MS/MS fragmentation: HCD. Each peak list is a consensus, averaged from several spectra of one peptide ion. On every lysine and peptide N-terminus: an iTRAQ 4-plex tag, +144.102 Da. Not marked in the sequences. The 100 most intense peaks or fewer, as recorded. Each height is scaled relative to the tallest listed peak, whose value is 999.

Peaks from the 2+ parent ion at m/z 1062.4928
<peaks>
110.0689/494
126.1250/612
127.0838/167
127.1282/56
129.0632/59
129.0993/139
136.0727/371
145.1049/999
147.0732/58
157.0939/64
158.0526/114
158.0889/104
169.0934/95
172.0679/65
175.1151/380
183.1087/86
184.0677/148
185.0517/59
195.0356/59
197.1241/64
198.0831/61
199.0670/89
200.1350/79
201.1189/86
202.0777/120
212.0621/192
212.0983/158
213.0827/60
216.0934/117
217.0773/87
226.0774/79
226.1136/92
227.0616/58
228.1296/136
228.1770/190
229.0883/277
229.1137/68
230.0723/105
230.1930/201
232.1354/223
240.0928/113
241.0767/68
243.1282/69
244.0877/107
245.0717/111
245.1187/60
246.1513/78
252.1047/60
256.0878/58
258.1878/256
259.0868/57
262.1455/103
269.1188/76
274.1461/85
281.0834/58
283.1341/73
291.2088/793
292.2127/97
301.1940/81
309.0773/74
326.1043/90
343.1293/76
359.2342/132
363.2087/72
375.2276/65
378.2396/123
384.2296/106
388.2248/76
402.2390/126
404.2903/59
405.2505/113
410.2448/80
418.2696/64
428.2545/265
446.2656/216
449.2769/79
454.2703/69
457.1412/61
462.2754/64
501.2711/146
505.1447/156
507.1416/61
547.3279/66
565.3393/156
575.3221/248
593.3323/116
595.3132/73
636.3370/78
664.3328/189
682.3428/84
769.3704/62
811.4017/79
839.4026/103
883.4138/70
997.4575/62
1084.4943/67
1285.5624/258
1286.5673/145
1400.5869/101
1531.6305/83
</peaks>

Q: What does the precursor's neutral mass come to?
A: From (m/z − 1.00728) × 2 we get 2122.971 Da.

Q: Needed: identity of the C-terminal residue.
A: R (arginine).

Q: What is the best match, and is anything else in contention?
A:
- ITSFMDSNSNNSSGYISR, 99%

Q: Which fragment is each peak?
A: imm(Y) 136.07, cleaved tag 145.10, y1-NH3 158.09, y1 175.12, a1 230.19, y2-NH3 245.12, b1 258.19, y2 262.15, b2 359.23, y3 375.23, a3 418.27, b3-H2O 428.25, b3 446.27, a4 565.34, b4-H2O 575.32, b4 593.33, y5 595.31, y6-H2O 664.33, y6 682.34, y7 769.37, a6 811.40, b6 839.40, y8 883.41, y9 997.46, y10 1084.49, y12 1285.56, y12 isotope 1286.57, y13 1400.59, y14 1531.63